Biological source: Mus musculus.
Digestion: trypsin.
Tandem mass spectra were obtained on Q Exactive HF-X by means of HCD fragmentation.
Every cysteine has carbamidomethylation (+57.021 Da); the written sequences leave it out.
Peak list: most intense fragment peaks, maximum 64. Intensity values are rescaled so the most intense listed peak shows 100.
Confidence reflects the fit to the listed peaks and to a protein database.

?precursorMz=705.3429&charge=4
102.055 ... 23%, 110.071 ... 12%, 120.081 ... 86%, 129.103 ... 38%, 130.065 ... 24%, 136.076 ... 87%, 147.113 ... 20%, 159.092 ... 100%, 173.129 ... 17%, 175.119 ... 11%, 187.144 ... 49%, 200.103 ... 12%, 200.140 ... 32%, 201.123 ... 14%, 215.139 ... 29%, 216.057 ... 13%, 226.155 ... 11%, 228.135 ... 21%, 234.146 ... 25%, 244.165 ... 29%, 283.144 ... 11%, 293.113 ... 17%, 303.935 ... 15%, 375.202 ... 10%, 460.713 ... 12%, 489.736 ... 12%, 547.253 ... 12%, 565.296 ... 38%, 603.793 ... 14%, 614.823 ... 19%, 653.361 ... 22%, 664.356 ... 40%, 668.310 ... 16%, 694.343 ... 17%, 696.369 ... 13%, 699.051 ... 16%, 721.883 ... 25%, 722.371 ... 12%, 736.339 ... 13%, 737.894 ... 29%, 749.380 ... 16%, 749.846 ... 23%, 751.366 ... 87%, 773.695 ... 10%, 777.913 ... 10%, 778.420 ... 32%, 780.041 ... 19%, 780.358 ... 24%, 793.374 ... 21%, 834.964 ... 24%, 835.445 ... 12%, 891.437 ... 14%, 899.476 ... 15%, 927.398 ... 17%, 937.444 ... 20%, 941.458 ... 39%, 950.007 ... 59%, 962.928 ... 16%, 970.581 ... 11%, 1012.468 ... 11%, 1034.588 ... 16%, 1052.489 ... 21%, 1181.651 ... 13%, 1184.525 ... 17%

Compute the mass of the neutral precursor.
Multiplying (m/z − 1.00728) by 4 gives a neutral mass of 2817.342 Da.

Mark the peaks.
[(147.11, "y1 +K"), (234.15, "y2 +S"), (565.30, "y5 +TMV"), (694.34, "y6 +E"), (751.37, "y7 +G"), (937.44, "y8 +W"), (1052.49, "y9 +D"), (226.16, "b2 +KP"), (653.36, "b6"), (614.82, "b11++"), (664.36, "b12++ +V"), (737.89, "b13++ +F"), (941.46, "b16++ +YED"), (129.10, "y1-H2O"), (460.71, "y8-NH3++"), (200.10, "internal-QA"), (293.11, "internal-YE"), (375.20, "internal-QFV"), (102.06, "Imm-E"), (120.08, "Imm-F"), (136.08, "Imm-Y"), (159.09, "Imm-W")]

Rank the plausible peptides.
{"KPDQAIKGDQFVFYEDWGETMVSK": 0.99}

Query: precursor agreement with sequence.
Computed m/z 705.3403, giving +3.7 ppm error.

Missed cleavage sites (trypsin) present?
Total missed: 1 (after K7).

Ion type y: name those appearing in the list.
y1, y2, y5, y6, y7, y8 and y9.